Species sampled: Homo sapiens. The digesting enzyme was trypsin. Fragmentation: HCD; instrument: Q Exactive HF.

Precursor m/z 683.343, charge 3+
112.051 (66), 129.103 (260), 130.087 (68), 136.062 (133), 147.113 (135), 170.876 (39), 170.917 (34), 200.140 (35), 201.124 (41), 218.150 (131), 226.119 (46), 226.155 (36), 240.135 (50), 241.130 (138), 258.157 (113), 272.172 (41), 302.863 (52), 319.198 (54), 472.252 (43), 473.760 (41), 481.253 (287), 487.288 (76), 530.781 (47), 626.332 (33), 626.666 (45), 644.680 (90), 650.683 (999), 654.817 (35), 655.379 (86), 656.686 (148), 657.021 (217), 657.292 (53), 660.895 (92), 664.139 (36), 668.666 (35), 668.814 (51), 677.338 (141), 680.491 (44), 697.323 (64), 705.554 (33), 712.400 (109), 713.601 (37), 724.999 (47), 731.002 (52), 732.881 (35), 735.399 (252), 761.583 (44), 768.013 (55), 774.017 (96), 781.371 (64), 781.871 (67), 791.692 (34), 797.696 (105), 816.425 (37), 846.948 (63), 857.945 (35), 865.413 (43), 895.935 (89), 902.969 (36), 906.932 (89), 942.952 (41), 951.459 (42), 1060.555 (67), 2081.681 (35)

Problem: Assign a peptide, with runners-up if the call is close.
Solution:
- TRPGS[Phospho]PQALGGPHGPAPATAK (confidence 99%)

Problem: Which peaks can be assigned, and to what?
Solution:
129.103: y1-H2O
130.087: y1-NH3
147.113: y1
200.140: y2-H2O
201.124: y2-NH3
218.150: y2
226.119: int(PQ)
240.135: int(APA)
241.130: b2-NH3
258.157: b2
319.198: y3
473.760: y10^2
481.253: b5-H3PO4
487.288: y5
530.781: y12^2
650.683: p-H3PO4^3
655.379: y7
668.814: b13^2
677.338: p-H2O^3
697.323: b14^2
712.400: y8
735.399: y16^2
781.371: b16^2
781.871: b16^2 13C
816.425: b18-H3PO4^2
846.948: y19-H3PO4^2
865.413: b18^2
895.935: y19^2
906.932: b19-H2O^2
942.952: b20-NH3^2
951.459: b20^2
1060.555: y12

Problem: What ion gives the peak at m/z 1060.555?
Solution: Peak m/z 1060.555 -> y12: the last 12 residues (GGPHGPAPATAK), charge 1+.

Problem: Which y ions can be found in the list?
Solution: y1, y2, y3, y5, y7, y8, y10, y12, y16 and y19.